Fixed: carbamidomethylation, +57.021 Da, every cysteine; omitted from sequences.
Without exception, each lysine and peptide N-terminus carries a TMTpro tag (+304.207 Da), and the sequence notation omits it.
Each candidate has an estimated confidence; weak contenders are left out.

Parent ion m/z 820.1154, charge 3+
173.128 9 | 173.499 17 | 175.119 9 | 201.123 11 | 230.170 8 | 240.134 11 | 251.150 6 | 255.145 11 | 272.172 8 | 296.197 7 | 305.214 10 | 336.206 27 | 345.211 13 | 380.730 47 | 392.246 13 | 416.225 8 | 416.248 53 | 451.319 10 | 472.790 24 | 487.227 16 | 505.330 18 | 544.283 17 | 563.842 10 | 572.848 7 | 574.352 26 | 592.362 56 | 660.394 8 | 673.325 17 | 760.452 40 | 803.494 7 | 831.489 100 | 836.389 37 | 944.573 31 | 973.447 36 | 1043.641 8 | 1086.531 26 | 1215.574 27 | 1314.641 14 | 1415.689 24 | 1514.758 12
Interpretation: SLSPAAIVTVELHYEQGSPR
Assignment confidence: very high, 99%
Not ruled out: nothing close
Elemental formula: C103[13C]7H177N27[15N]2O34
Monoisotopic mass: 2457.3188 Da
Precursor error: +2.3 ppm
Matched intensity: 72%
Cleavages seen: 17 of 19
Observed mass: 2457.324 Da
Interpreted peaks:
175.119 y1
272.172 y2
416.225 y4
544.283 y5
673.325 y6
836.389 y7
973.447 y8
487.227 y8++
1086.531 y9
1215.574 y10
1314.641 y11
1415.689 y12
1514.758 y13
392.246 b1
505.330 b2
592.362 b3
760.452 b5
831.489 b6
944.573 b7
1043.641 b8
255.145 y2-NH3
574.352 b3-H2O
803.494 a6
173.128 int LS-CO
201.123 int LS
240.134 int PAA
251.150 int LH
305.214 whole tag

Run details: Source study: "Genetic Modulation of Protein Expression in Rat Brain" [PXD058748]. This sample is of Rattus norvegicus origin. Sample details: material: whole brain. The enzyme used for digestion was trypsin. The mass spectrometer used was Orbitrap Fusion, with HCD as the fragmentation method.